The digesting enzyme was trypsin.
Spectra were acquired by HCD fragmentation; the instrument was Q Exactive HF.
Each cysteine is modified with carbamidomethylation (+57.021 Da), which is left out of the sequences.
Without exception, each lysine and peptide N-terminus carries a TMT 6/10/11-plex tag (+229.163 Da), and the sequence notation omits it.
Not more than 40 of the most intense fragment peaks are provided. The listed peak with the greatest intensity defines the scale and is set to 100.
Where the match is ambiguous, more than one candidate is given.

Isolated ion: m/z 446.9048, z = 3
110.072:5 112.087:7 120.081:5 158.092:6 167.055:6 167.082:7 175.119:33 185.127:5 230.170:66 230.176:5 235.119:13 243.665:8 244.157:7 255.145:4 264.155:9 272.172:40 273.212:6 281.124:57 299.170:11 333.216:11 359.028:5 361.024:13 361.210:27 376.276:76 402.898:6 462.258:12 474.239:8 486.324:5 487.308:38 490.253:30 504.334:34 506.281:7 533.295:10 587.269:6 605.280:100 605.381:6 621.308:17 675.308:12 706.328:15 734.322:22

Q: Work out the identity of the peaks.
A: 376.276 y1 +K | 504.334 y2 +Q | 605.381 y3 +T | 361.210 b1 +M | 490.253 b2 +E | 605.280 b3 +D | 734.322 b4 +E | 486.324 y2-H2O | 487.308 y2-NH3 | 244.157 y2-NH3 2+ | 587.269 b3-H2O | 333.216 a1 | 462.258 a2 | 706.328 a4 | 230.170 tag ion

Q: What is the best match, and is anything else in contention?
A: MEDETQK (99%)

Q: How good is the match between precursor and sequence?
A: m/z calculated: 446.9040. Resulting error: +1.7 ppm.

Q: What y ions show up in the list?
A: y1, y2 and y3.